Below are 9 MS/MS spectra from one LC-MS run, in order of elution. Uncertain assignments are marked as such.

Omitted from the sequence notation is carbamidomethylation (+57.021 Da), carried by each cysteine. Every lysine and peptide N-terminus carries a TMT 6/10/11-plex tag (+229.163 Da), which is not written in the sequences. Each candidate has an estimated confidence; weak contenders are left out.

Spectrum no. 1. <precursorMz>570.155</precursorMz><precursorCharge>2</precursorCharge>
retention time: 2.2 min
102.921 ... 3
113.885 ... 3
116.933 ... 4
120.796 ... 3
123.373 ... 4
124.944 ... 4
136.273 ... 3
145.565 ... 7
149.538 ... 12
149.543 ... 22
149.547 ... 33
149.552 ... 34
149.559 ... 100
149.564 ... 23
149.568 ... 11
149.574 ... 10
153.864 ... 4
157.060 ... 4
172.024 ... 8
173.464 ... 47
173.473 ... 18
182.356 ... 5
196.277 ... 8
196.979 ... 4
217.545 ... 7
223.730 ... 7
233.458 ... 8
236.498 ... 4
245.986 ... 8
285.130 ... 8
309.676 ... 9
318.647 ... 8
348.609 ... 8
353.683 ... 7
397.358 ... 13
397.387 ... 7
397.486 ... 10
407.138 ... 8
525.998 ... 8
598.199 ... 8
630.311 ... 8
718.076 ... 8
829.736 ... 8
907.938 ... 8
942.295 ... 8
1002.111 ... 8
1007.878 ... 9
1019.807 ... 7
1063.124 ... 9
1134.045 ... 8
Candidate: none found

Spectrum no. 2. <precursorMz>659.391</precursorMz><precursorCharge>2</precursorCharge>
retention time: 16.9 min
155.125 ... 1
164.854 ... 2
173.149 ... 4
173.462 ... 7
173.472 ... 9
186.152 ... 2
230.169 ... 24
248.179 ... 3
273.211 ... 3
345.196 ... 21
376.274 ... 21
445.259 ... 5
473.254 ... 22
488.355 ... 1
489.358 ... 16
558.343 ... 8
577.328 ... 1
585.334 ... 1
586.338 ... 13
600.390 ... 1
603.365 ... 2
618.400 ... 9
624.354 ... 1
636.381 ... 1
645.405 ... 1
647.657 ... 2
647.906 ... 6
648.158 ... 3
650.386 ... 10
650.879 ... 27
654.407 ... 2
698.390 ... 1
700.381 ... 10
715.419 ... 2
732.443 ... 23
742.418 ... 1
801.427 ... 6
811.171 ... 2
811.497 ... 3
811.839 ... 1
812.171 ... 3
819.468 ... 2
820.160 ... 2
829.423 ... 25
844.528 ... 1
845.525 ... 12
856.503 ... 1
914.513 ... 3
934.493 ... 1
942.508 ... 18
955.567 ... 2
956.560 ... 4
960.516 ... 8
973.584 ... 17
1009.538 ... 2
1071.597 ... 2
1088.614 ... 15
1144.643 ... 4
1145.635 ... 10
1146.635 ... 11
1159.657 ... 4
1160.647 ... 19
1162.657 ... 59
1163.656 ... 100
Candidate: DQINELK (prob. 90%)
Taxon: Chaetomium thermophilum
Assigned peaks: y1 = 376.27 | y2 = 489.36 | y3 = 618.40 | y4 = 732.44 | y5 = 845.53 | y6 = 973.58 | b1 = 345.20 | b2 = 473.25 | b3 = 586.34 | b4 = 700.38 | b5 = 829.42 | b6 = 942.51 | y3-H2O = 600.39 | y4-NH3 = 715.42 | y6-H2O = 955.57 | y6-NH3 = 956.56 | a2 = 445.26 | a3 = 558.34 | a5 = 801.43 | a6 = 914.51 | prec-H2O²⁺ = 650.39 | prec-NH3²⁺ = 650.88 | whole tag = 230.17

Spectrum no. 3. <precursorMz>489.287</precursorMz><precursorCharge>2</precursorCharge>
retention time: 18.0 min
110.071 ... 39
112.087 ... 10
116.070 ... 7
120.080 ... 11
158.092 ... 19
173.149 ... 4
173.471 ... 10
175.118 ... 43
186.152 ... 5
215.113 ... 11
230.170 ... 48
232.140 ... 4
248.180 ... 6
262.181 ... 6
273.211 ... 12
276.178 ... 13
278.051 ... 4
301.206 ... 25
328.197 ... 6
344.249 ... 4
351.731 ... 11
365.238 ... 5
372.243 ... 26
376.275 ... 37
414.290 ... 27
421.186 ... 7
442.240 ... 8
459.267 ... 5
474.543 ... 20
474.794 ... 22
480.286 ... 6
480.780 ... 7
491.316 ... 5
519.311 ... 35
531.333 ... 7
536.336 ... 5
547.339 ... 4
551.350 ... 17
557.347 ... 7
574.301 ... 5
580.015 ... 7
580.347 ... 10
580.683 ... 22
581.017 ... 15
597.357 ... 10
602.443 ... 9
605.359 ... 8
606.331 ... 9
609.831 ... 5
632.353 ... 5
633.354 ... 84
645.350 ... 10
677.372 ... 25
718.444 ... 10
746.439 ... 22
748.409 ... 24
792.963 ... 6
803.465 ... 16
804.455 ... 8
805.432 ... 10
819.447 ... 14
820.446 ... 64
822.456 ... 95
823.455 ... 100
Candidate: AAFNLGR (prob. 90%)
Taxon: Chaetomium thermophilum
Assigned peaks: y1 = 175.12 | y2 = 232.14 | y4 = 459.27 | y5 = 606.33 | y6 = 677.37 | b1 = 301.21 | b2 = 372.24 | b3 = 519.31 | b4 = 633.35 | b5 = 746.44 | b6 = 803.47 | y1-NH3 = 158.09 | y2-NH3 = 215.11 | y3-NH3 = 328.20 | y4-NH3 = 442.24 | a1 = 273.21 | a2 = 344.25 | a3 = 491.32 | a4 = 605.36 | a5 = 718.44 | prec-H2O²⁺ = 480.29 | prec-NH3²⁺ = 480.78 | R-NH3 immonium = 112.09 | F immonium = 120.08 | whole tag = 230.17

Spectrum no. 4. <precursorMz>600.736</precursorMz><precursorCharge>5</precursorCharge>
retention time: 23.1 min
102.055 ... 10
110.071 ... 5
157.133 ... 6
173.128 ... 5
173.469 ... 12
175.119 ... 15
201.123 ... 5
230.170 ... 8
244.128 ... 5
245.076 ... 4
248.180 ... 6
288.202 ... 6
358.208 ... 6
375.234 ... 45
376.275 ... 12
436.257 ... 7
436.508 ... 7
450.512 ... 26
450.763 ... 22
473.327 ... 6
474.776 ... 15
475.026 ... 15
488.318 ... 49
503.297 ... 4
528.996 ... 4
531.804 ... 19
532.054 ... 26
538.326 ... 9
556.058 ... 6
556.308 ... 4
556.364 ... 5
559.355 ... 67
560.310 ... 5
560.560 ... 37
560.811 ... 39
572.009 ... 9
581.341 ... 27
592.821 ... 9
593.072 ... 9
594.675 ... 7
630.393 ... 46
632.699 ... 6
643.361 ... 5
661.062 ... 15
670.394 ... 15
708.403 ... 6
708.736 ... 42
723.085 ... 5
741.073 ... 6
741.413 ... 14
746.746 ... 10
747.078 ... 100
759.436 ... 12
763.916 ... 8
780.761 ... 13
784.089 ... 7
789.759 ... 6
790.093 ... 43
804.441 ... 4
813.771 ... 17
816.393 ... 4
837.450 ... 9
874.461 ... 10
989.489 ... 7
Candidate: not identified

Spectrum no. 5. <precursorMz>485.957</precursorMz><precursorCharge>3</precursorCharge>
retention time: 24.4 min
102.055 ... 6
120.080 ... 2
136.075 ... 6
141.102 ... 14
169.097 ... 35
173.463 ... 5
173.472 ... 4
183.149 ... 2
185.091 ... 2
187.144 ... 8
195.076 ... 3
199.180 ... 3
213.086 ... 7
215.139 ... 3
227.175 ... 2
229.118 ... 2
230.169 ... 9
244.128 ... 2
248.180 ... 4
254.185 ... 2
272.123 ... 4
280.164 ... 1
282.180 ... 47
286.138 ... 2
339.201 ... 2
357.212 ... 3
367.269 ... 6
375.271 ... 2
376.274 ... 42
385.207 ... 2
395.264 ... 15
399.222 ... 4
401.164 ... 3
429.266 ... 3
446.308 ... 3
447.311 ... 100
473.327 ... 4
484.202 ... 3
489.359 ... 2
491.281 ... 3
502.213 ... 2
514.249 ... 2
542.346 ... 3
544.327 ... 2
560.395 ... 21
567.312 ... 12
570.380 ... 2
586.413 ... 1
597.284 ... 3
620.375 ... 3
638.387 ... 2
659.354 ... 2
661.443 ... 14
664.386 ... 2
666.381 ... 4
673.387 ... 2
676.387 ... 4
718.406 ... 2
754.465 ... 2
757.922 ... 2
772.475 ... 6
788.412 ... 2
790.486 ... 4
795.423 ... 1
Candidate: none found

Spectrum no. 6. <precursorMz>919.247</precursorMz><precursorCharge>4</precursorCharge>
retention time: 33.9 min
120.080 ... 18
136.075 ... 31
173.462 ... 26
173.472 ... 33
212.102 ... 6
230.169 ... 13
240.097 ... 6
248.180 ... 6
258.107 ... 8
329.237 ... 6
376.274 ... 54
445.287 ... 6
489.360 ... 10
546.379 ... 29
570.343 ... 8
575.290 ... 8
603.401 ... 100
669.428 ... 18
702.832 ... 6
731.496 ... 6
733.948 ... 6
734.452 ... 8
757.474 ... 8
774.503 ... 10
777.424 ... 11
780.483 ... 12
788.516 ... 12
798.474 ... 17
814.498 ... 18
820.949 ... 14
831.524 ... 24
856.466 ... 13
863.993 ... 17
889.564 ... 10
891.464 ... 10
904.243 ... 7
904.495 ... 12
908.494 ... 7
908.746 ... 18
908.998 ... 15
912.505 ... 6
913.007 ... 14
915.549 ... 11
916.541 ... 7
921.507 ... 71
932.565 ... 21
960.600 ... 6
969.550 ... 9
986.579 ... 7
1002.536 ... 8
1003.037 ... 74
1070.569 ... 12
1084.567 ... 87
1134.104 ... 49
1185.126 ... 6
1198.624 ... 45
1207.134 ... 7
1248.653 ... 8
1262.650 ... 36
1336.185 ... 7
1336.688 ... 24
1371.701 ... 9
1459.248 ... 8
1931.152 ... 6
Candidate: no confident match

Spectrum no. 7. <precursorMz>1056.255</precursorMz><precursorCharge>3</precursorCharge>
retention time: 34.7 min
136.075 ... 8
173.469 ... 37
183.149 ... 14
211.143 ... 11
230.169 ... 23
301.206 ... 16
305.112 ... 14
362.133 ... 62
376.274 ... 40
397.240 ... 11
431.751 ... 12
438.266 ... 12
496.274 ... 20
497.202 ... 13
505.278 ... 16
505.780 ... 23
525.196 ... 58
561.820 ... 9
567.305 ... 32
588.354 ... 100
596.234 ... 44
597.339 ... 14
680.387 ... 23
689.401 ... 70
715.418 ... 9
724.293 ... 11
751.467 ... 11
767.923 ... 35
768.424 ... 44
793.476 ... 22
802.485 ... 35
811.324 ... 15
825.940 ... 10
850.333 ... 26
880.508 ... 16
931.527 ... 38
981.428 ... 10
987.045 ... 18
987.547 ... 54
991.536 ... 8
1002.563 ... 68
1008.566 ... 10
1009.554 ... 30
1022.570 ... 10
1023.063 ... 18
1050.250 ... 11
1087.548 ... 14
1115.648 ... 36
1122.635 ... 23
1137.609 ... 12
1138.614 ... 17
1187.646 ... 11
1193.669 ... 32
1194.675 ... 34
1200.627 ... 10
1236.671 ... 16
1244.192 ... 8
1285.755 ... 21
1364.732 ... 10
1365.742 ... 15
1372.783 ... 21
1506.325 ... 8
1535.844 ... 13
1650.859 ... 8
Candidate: unidentified

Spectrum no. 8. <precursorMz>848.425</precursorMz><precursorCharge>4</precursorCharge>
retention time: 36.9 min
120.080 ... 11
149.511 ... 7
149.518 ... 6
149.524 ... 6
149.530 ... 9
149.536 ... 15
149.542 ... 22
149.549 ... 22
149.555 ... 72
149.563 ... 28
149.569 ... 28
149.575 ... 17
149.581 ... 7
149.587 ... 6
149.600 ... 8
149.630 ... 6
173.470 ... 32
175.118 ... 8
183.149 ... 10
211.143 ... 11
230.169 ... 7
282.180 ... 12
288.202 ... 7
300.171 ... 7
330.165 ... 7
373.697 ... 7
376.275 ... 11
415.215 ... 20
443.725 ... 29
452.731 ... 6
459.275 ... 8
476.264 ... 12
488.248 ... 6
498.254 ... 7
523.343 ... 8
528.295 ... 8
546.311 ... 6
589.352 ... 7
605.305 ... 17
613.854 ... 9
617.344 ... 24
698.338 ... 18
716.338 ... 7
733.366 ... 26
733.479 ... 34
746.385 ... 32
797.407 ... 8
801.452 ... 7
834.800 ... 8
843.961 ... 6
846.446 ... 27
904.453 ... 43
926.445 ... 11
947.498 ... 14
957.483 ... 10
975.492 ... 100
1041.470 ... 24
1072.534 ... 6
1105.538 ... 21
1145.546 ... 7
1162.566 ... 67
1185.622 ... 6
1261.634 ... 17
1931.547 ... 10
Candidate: no confident match

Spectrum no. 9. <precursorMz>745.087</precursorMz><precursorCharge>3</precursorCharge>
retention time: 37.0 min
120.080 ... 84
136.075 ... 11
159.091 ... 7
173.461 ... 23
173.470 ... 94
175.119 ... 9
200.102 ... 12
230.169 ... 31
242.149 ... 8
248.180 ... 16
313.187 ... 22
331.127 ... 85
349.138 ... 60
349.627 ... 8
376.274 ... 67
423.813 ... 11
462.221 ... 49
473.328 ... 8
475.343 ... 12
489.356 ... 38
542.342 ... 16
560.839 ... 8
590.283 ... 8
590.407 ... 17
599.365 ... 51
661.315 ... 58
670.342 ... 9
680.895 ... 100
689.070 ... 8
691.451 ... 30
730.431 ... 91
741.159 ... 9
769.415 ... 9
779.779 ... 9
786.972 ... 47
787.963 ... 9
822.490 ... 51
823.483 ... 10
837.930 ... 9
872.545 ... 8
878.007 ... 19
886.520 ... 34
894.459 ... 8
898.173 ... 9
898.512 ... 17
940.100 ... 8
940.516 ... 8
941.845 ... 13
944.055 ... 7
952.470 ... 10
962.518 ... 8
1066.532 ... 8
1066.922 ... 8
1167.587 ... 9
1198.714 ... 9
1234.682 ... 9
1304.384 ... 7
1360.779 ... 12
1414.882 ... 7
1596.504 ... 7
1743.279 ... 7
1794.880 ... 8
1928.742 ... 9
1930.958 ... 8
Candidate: none found

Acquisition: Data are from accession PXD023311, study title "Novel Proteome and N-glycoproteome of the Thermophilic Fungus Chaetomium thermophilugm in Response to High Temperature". The biological source of the sample is Thermochaetoides thermophila. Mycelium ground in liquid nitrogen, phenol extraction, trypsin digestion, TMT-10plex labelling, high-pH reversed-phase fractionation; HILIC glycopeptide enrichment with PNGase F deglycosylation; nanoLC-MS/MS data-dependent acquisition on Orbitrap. Recorded for this sample: strain: CGMCC 3.17990; material: mycelium; medium: CCM medium; time: 3 days growth; temperature: 30, 50 and 55 °C mixed in one TMT set; fraction: 11. The peptides come from proteins digested with trypsin. Note that the data were acquired on Q Exactive Plus with HCD fragmentation.